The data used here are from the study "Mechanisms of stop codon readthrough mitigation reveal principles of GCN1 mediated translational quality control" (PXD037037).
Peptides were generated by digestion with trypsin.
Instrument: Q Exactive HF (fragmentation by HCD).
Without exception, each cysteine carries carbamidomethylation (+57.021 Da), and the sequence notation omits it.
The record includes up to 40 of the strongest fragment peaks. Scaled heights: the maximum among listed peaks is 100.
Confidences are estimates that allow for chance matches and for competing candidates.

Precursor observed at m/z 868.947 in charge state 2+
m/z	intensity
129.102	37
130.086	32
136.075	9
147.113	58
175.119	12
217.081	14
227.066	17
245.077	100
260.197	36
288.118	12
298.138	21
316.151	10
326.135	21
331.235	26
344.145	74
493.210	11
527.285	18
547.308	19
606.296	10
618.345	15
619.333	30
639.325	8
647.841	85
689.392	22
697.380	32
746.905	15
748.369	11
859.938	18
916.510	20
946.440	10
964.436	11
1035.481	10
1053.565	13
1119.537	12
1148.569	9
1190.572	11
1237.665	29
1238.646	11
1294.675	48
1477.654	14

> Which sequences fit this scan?
EDVVGPSHNIAASEALK, 99%

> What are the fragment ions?
y1 147.113, y2 260.197, y3 331.235, y5 547.308, y6 618.345, y7 689.392, y9 916.510, y10 1053.565, y10++ 527.285, y12 1237.665, y12++ 619.333, y13 1294.675, y13++ 647.841, y14++ 697.380, y15++ 746.905, b2 245.077, b3 344.145, b11 1119.537, b12 1190.572, y1-H2O 129.102, y1-NH3 130.086, y13-NH3++ 639.325, b2-H2O 227.066, b3-H2O 326.135, a2 217.081, a3 316.151, precursor-H2O++ 859.938, ASE internal 288.118

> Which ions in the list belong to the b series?
b2, b3, b11 and b12.

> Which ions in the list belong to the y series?
y1, y2, y3, y5, y6, y7, y9, y10, y12, y13, y14 and y15.

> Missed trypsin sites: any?
No site was missed.

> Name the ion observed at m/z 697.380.
Peak at m/z 697.380, assigned y14++: the last 14 residues (VGPSHNIAASEALK), charge 2+.